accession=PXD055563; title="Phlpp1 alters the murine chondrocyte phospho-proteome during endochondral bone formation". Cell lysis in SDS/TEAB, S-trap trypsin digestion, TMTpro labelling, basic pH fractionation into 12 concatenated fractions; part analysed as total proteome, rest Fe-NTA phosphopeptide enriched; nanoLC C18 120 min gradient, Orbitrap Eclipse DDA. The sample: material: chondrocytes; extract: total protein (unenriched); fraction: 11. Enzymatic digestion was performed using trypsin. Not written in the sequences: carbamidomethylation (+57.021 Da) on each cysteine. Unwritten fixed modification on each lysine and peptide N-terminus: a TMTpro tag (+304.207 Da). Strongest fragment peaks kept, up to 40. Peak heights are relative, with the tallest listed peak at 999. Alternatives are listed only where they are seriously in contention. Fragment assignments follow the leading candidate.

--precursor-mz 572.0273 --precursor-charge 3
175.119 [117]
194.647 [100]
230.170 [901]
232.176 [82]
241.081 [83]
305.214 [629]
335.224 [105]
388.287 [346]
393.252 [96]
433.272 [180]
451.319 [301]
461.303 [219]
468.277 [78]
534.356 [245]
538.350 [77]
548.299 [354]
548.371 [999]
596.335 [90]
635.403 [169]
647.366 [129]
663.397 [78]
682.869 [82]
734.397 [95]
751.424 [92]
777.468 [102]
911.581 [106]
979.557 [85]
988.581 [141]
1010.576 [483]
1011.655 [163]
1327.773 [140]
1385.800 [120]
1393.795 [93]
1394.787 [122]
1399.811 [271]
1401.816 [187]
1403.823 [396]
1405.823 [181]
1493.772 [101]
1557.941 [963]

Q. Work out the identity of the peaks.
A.
y1 +K 451.319
y2 +P 548.371
y4++ +SK 534.356
b1 +Q 433.272
b2 +D 548.299
b3 +V 647.366
b4 +S 734.397
tag ion 305.214

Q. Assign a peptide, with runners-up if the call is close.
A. QDVSKPK
P(correct): 99%
Not ruled out: none

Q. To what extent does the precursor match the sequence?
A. Taking 572.0275 as the calculated m/z, the error equals -0.3 ppm.